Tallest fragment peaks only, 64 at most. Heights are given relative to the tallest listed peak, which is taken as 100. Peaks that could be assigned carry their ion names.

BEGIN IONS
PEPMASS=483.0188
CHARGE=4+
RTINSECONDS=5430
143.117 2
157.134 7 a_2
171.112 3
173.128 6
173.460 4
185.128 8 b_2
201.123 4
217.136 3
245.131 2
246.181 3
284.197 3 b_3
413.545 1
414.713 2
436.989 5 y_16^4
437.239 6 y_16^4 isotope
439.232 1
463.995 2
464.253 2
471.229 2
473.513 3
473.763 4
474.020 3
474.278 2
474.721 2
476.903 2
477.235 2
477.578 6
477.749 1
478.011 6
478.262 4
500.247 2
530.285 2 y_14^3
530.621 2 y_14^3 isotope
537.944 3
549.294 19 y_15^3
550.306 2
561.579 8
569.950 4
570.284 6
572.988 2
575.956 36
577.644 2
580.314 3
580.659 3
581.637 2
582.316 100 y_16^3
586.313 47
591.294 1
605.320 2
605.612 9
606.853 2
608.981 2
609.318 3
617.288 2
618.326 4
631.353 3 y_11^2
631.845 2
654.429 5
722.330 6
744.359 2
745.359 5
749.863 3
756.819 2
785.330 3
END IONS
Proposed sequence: AIVGQAQEILHVHSAVEK
Confidence: possible
Measured neutral mass: 1928.046 Da

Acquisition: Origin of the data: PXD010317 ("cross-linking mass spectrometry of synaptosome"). The material is from Mus musculus. Sample conditions: run type: fraction series; strain: C57BL/6; material: hippocampus; extract: synaptosome fraction; treatment: DSSO cross-linking; fraction: SCX fraction 17. The peptides come from proteins digested with trypsin. Setup: LTQ Orbitrap Elite, CID.